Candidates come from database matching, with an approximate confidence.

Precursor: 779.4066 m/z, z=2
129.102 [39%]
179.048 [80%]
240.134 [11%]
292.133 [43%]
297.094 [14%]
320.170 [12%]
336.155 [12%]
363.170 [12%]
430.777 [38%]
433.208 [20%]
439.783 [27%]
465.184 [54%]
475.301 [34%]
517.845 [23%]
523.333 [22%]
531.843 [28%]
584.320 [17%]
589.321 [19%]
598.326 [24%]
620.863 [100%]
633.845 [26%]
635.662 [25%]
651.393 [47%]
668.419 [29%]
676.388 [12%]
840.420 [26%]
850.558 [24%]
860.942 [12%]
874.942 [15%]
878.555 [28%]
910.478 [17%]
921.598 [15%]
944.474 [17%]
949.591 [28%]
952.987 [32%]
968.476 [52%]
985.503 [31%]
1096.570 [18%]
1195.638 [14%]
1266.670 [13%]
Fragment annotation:
- y1, 179.048
- y2, 292.133
- y3, 363.170
- internal PRLGV, 523.333
- b11-H2O^2, 589.321
- b11^2, 598.326
- y11^2, 620.863
- b12^2, 633.845
- internal PRLGVQ, 651.393
- b8, 840.420
- b9, 968.476
- b10, 1096.570
- b11, 1195.638
- b12, 1266.670
Rank 1: SDDPRLGVQKVALC(cam) - firm, 99%
Modified residues: carbamidomethylation on C14; Theoretical neutral mass: 1556.7981 Da; Intensity explained: 45%; Bond coverage: 7 of 13; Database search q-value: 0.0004; Organism: Homo sapiens; Observed mass: 1556.799 Da

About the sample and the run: Sampled organism(s): Homo sapiens. Protein cleavage by chymotrypsin. Acquisition details: instrument Orbitrap Eclipse, fragmentation HCD.